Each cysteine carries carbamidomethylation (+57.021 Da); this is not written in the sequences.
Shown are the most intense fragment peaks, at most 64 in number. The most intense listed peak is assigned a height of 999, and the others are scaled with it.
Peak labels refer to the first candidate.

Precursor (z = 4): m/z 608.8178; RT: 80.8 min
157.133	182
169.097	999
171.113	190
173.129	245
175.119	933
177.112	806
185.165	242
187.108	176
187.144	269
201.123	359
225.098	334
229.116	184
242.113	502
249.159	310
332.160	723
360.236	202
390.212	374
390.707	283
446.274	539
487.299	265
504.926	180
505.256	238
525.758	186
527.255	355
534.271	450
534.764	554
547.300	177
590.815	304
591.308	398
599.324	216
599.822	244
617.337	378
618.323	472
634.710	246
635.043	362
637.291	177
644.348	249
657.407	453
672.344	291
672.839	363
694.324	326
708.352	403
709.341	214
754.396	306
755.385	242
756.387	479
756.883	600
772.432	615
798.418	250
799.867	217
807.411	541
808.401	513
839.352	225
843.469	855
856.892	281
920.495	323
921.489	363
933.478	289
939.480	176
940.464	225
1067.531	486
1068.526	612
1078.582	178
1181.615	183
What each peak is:
- y(1), 175.119
- y(4), 446.274
- y(6), 618.323
- y(7), 755.385
- y(9), 940.464
- y(11), 1068.526
- y(11)++, 534.764
- y(12), 1181.615
- y(12)++, 591.308
- y(13)++, 672.839
- y(14)++, 708.352
- y(15)++, 756.883
- y(15)+++, 504.926
- b(2), 187.108
- b(6), 694.324
- b(7), 807.411
- b(8), 920.495
- y(11)-H2O++, 525.758
- b(2)-H2O, 169.097
- internal PAY, 332.160
- y(15)+++ M+1, 505.256
Call: VSQNHQLIPAYLGAANHGN[+0.9840]GLTR, probability 85% or VSQNHQLIPAYLGAAN[+0.9840]HGNGLTR, probability 5%
Same sequence; the site is what is uncertain.
Chemical formula: C105H166N34O33
Matched intensity: 40%
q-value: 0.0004
Organism: Ruegeria pomeroyi
Measured neutral mass: 2431.242 Da

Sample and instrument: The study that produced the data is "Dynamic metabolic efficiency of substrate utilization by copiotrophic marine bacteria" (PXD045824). Species listed for the study: Alteromonas macleodii and Ruegeria pomeroyi DSS-3. Sample details: strain: DSS-3; material: cells; medium: glucose + acetate. The digesting enzyme was trypsin. The instrument used was Orbitrap Fusion.